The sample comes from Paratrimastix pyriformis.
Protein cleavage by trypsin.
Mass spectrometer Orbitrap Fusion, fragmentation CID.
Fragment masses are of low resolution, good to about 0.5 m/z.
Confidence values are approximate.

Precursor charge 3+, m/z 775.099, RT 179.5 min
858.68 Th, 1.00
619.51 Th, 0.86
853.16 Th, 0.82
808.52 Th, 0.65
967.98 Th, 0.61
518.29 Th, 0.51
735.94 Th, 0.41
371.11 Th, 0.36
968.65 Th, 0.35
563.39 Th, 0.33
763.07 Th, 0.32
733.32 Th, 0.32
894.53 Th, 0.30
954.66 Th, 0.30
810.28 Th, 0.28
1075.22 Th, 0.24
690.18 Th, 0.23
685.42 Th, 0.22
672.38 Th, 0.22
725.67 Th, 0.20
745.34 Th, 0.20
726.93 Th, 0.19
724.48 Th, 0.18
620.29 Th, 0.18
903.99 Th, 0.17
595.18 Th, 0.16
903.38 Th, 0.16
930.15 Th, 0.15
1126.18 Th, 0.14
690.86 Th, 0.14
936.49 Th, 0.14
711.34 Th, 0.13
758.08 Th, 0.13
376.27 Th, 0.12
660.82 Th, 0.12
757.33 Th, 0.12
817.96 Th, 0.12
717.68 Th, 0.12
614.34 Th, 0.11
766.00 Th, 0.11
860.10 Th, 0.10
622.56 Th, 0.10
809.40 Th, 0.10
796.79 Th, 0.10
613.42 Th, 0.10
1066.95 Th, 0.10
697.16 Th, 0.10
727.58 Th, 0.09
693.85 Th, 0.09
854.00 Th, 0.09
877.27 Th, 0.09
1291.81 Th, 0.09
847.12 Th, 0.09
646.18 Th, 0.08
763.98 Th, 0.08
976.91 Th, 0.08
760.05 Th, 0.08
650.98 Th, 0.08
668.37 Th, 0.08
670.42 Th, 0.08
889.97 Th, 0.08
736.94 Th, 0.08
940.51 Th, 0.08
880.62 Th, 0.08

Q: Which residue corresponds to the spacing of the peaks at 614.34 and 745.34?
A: The gap is 131.00, which matches methionine (M), residue mass 131.04.

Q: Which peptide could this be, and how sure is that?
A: (tmt)-LASLMIPGLLMTYATM(ox)PVR
Posterior probability: 0.99

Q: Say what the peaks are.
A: 371.11: y3 | 518.29: y4 | 619.51: y5 | 690.18: y6 | 733.32: y13(2+) | 614.34: b4 | 745.34: b5 | 858.68: b6 | 563.39: b9(2+) | 735.94: b12(2+) | 976.91: b16(2+) | 1075.22: b18(2+) | 672.38: y6-H2O | 936.49: y8-H2O | 726.93: b12-H2O(2+) | 808.52: b13-H2O(2+) | 894.53: b15-H2O(2+) | 967.98: b16-H2O(2+) | 853.16: b14(2+) or y7